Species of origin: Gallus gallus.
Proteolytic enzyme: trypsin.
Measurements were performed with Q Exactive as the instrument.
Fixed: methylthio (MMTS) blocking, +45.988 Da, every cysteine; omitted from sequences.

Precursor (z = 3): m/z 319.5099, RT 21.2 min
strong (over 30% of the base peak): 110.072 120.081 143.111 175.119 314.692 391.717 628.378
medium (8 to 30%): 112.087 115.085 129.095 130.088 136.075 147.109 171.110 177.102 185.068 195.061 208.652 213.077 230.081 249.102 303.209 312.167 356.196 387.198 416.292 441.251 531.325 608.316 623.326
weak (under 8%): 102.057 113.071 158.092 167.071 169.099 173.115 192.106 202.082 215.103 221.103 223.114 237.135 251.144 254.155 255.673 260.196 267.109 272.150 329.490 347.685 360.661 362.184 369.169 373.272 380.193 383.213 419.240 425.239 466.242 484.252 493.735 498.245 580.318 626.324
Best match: VDNPDIKR
Estimated probability: 99%
Other candidates: none close
Modified residues: none; Chemical formula: C40H69N13O14; Monoisotopic mass: 955.5087 Da; Mass error: -0.9 ppm; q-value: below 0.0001; Stretches of unproven order: V1-D2
Fragment assignments:
* 112.087 = imm. R-17
* 158.092 = y1-17
* 175.119 = y1
* 208.652 = y3^2+
* 215.103 = b2
* 303.209 = y2
* 314.692 = y5^2+
* 416.292 = y3
* 531.325 = y4
* 628.378 = y5